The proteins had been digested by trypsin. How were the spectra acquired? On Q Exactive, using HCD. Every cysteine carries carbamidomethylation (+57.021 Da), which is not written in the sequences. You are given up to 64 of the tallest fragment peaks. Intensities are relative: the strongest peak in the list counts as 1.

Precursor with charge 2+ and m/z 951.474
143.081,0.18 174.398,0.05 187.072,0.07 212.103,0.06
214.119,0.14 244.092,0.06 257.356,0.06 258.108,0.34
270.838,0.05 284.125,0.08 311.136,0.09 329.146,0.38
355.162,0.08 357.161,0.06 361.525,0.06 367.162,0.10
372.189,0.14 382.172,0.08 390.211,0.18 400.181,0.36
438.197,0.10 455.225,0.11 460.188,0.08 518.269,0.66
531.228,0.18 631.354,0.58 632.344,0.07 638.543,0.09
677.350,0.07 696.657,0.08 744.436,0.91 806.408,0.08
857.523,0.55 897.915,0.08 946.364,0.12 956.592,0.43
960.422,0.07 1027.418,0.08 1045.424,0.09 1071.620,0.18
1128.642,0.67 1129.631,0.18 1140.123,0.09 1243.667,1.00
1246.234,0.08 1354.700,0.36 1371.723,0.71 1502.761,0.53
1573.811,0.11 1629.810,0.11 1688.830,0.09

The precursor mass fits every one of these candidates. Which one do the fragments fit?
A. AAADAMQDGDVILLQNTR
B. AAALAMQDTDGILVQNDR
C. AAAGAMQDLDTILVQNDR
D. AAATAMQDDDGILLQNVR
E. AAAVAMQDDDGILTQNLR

Option A, AAADAMQDGDVILLQNTR.

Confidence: 0.99
Assignments: 390.211 (y3), 518.269 (y4), 631.354 (y5), 744.436 (y6), 857.523 (y7), 956.592 (y8), 1071.620 (y9), 1128.642 (y10), 1243.667 (y11), 1371.723 (y12), 1502.761 (y13), 1573.811 (y14), 1688.830 (y15), 143.081 (b2), 214.119 (b3), 329.146 (b4), 400.181 (b5), 531.228 (b6), 946.364 (b10), 1045.424 (b11), 1354.700 (y12-NH3), 311.136 (b4-H2O), 382.172 (b5-H2O), 1027.418 (b11-H2O), 372.189 (a5), 187.072 (int. AD), 244.092 (int. QD), 258.108 (int. AAD)